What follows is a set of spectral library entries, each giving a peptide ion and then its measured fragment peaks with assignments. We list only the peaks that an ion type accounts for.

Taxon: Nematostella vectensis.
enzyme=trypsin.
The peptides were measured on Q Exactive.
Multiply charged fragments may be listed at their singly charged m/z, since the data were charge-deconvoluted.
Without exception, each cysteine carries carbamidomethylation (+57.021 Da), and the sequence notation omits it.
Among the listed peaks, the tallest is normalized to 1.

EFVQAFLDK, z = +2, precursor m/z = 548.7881
- 84.045/0.239 (Imm-E-H2O)
- 84.081/0.368 (Imm-K-NH3)
- 86.097/1.000 (Imm-L/I)
- 101.071/0.264 (Imm-Q)
- 102.055/0.157 (a1+)
- 120.081/0.754 (Imm-F)
- 129.102/0.591 (y1-H2O+)
- 130.086/0.289 (y1-NH3+)
- 147.113/0.583 (y1+)
- 191.117/0.071 (int AF-CO)
- 200.103/0.072 (int QA)
- 201.124/0.305 (int LD-CO)
- 219.113/0.151 (int AF)
- 228.134/0.212 (int VQ)
- 229.118/0.100 (int LD)
- 244.130/0.037 (y2-H2O+)
- 249.123/0.736 (a2+)
- 259.107/0.173 (b2-H2O+)
- 262.139/0.507 (y2+)
- 277.118/0.365 (b2+)
- 299.169/0.068 (int VQA)
- 347.171/0.101 (int QAF)
- 358.176/0.162 (b3-H2O+)
- 375.226/0.311 (y3+)
- 376.187/0.062 (b3+)
- 486.232/0.068 (b4-H2O+)
- 522.291/0.312 (y4+)
- 557.271/0.128 (b5-H2O+)
- 593.330/0.634 (y5+)
- 703.375/0.206 (y6-H2O+)
- 704.361/0.455 (y6-NH3+)
- 721.386/0.397 (y6+)
- 820.457/0.295 (y7+)
Match probability: 99%

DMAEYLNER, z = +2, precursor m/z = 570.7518
- 84.045/0.105 (Imm-E-H2O)
- 86.097/0.539 (Imm-L/I)
- 87.056/0.098 (Imm-N)
- 88.040/0.076 (a1+)
- 102.055/0.071 (Imm-E)
- 104.053/0.130 (Imm-M)
- 136.076/0.397 (Imm-Y)
- 175.119/0.204 (y1+)
- 219.080/1.000 (a2+)
- 229.064/0.047 (b2-H2O+)
- 247.075/0.673 (b2+)
- 304.162/0.046 (y2+)
- 318.111/0.183 (b3+)
- 364.149/0.045 (int AEY)
- 401.178/0.051 (y3-NH3+)
- 418.203/0.200 (y3+)
- 531.289/0.294 (y4+)
- 694.351/0.607 (y5+)
- 805.383/0.073 (y6-H2O+)
- 823.394/0.470 (y6+)
- 894.431/0.651 (y7+)
Match probability: 99%

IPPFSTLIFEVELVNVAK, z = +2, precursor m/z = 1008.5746
- 183.149/0.115 (a2+)
- 201.124/0.021 (y2-NH3+)
- 211.145/0.088 (b2+)
- 214.119/0.021 (int VN)
- 218.150/0.026 (y2+)
- 317.217/0.017 (y3+)
- 342.182/0.023 (int PPF)
- 431.260/0.023 (y4+)
- 643.342/0.024 (b6+)
- 756.431/0.075 (b7+)
- 869.515/0.021 (b8+)
- 1000.574/0.027 (y9+)
- 1147.634/0.156 (y10+)
- 1260.699/0.103 (y11+)
- 1561.887/0.021 (y14+)
- 1806.008/0.246 (y16+)
- 1903.057/1.000 (y17+)
Match probability: 99%